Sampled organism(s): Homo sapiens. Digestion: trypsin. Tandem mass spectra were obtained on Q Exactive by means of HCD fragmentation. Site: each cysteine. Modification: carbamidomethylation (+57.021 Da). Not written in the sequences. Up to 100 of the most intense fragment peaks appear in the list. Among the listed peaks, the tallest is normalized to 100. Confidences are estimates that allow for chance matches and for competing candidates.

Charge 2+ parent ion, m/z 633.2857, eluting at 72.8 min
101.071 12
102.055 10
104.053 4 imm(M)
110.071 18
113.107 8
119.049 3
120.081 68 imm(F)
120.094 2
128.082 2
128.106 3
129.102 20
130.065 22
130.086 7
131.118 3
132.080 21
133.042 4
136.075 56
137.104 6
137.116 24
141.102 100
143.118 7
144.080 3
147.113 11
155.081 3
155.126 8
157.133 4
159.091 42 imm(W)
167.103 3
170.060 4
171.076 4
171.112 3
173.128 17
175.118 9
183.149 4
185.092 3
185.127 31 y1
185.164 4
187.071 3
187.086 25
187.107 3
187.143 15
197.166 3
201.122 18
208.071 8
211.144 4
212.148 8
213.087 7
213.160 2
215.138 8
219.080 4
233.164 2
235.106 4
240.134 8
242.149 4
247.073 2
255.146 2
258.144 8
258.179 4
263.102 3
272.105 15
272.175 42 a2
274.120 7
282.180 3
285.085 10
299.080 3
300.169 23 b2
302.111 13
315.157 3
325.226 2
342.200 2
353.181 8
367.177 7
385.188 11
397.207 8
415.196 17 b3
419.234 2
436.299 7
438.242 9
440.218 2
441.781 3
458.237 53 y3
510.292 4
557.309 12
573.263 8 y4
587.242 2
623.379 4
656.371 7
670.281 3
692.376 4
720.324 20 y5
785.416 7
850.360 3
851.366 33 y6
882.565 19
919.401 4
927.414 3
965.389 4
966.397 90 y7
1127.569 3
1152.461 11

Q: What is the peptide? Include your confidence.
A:
1. LWDMFDSWR[+10.0083] (99%)

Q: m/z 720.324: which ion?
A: m/z 720.324 corresponds to y5, i.e. the last 5 residues (FDSWR), charge 1+.

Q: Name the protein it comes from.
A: Periodic tryptophan protein 2 homolog (PWP2, Q15269), residues 527 to 535.

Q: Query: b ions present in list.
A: b2 and b3.